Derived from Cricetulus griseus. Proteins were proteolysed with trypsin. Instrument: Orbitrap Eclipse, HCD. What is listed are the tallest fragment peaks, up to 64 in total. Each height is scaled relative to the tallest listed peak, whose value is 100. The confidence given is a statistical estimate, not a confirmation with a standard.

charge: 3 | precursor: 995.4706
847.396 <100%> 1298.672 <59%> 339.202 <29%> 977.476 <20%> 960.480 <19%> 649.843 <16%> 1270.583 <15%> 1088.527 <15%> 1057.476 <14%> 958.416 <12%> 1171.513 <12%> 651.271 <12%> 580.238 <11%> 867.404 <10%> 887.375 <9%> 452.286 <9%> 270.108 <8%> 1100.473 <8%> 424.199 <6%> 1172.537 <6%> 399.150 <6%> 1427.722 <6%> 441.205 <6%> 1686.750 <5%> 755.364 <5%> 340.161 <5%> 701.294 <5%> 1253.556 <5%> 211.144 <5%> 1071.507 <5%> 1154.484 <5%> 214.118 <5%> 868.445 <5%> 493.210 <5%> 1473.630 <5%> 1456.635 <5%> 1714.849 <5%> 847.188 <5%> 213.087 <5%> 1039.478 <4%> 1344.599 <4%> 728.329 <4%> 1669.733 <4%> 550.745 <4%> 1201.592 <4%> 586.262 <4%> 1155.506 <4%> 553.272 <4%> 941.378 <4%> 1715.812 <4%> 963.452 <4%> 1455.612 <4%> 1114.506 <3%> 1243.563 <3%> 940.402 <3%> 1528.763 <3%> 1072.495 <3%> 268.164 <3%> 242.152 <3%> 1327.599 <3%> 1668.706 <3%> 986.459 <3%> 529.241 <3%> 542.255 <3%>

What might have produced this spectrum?
NVPNQTTSEEAVGETEPIQIPVASC[+57.0215]ADK
Certainty: 99%

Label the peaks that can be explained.
y8 = 847.396; y12 = 1298.672; int PIQ = 339.202; y9 = 960.480; y12^2+ = 649.843; b12 = 1270.583; y10 = 1088.527; b11 = 1171.513; y6 = 651.271; y5 = 580.238; int PIQI = 452.286; b10 = 1100.473; y8^2+ = 424.199; y13 = 1427.722; int PNQT = 441.205; b16 = 1686.750; b7 = 755.364; int PNQ = 340.161; b12-NH3 = 1253.556; int PI = 211.144; y10-NH3 = 1071.507; b11-NH3 = 1154.484; b2 = 214.118; y4 = 493.210; b14 = 1456.635; y16 = 1714.849; b16-NH3 = 1669.733; int PVASC[+57.0215]A = 586.262; b5 = 553.272; y14 = 1528.763; int PVA = 268.164; b13 = 1327.599; b16-H2O = 1668.706; int PNQTT = 542.255

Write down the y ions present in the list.
y4, y5, y6, y8, y9, y10, y12, y13, y14 and y16.

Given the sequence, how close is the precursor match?
Calculated m/z 995.4766 implies an error of -6.1 ppm.

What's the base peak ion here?
The ion y8 gives the peak at m/z 847.396; it corresponds to the last 8 residues (PVASCADK), charge 1+.